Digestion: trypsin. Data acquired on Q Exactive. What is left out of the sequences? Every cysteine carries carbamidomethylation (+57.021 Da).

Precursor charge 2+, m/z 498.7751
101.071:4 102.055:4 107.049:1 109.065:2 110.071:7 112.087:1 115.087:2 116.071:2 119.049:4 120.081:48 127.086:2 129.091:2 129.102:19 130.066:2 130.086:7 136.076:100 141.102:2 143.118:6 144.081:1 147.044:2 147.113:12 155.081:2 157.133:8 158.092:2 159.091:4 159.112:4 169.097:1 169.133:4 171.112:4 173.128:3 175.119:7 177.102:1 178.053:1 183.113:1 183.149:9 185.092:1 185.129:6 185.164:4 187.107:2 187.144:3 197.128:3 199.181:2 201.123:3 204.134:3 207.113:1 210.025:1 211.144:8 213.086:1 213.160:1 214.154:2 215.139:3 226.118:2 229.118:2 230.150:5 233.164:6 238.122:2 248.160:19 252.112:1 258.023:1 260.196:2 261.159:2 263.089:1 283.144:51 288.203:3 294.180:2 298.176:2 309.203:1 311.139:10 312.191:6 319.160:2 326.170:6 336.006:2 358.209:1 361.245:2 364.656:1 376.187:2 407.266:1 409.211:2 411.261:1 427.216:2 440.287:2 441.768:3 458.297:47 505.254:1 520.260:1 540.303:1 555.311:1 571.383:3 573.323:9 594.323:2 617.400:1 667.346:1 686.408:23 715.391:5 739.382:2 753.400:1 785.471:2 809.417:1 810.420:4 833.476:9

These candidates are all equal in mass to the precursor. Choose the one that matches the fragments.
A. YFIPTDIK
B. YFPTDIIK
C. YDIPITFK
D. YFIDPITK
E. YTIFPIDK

The answer is D. The matched b and y ions number 6 for A, 5 for B, 3 for C, 8 for D and 2 for E.

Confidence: high
Labelled peaks: [(136.076, "imm Y"), (283.144, "a2"), (120.081, "imm F"), (458.297, "y4"), (686.408, "y6"), (129.102, "y1-H2O"), (248.160, "y2"), (147.113, "y1"), (311.139, "b2"), (833.476, "y7"), (573.323, "y5"), (183.149, "internal PI-CO"), (211.144, "internal PI"), (130.086, "y1-NH3"), (326.170, "internal IDP"), (312.191, "internal PIT"), (233.164, "internal FI-CO"), (230.150, "y2-H2O"), (187.144, "internal IT-CO"), (197.128, "internal IT-H2O"), (201.123, "internal ID-CO"), (215.139, "internal IT"), (440.287, "y4-H2O"), (294.180, "internal PIT-H2O"), (229.118, "internal ID"), (261.159, "internal FI"), (427.216, "internal DPIT"), (376.187, "internal FID"), (361.245, "y3"), (213.086, "internal DP"), (185.092, "internal DP-CO"), (555.311, "y5-H2O")]